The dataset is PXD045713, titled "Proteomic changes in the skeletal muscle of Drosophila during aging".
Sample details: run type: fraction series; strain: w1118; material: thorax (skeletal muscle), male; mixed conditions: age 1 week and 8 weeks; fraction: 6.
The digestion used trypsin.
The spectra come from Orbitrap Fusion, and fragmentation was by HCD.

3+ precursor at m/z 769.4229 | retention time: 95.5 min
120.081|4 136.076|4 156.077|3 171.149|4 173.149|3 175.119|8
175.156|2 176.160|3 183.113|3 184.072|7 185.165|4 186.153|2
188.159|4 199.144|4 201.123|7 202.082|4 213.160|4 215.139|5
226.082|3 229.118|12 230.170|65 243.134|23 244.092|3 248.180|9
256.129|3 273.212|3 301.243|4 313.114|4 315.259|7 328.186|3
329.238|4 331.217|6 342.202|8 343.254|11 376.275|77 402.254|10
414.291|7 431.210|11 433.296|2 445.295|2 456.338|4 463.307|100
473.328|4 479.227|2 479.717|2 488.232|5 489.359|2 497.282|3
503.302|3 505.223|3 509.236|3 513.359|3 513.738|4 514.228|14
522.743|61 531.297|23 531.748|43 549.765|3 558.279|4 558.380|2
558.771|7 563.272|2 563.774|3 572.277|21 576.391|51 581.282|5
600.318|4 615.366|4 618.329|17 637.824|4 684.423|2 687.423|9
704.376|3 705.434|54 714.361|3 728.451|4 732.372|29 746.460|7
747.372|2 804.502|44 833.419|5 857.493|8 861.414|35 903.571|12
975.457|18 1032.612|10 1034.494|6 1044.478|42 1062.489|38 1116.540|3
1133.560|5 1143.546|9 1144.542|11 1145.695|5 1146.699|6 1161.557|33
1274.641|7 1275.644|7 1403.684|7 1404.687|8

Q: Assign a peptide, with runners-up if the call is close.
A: [TMT6plex]-TAESNENSVIEVVELSK[TMT6plex]
Conf.: confident

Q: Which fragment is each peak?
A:
171.149  internal VV-CO
183.113  internal LS-H2O
184.072  internal SN-H2O
185.165  internal VI-CO
199.144  internal VV
201.123  internal LS
202.082  internal SN
213.160  internal VI
215.139  internal IE-CO
226.082  internal NE-H2O
229.118  internal EV
230.170  intact tag
243.134  internal IE
244.092  internal NE
328.186  internal EVV
331.217  b1
342.202  internal VIE
376.275  y1
402.254  b2
445.295  y2-H2O
463.307  y2
503.302  a3
531.297  b3
558.380  y3-H2O
576.391  y3
600.318  b4-H2O
618.329  b4
687.423  y4-H2O
704.376  a5
705.434  y4
714.361  b5-H2O
732.372  b5
804.502  y5
833.419  a6
861.414  b6
903.571  y6
975.457  b7
1032.612  y7
1034.494  a8
1044.478  b8-H2O
1062.489  b8
1133.560  a9
1143.546  b9-H2O
1144.542  b9-H2O M+1
1145.695  y8
1146.699  y8 M+1
1161.557  b9
1274.641  b10
1275.644  b10 M+1
1403.684  b11
1404.687  b11 M+1

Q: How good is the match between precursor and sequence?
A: Calculated m/z 769.4212 implies an error of +2.2 ppm.

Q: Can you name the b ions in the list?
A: b1, b2, b3, b4, b5, b6, b7, b8, b9, b10 and b11.

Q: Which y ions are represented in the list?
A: y1, y2, y3, y4, y5, y6, y7 and y8.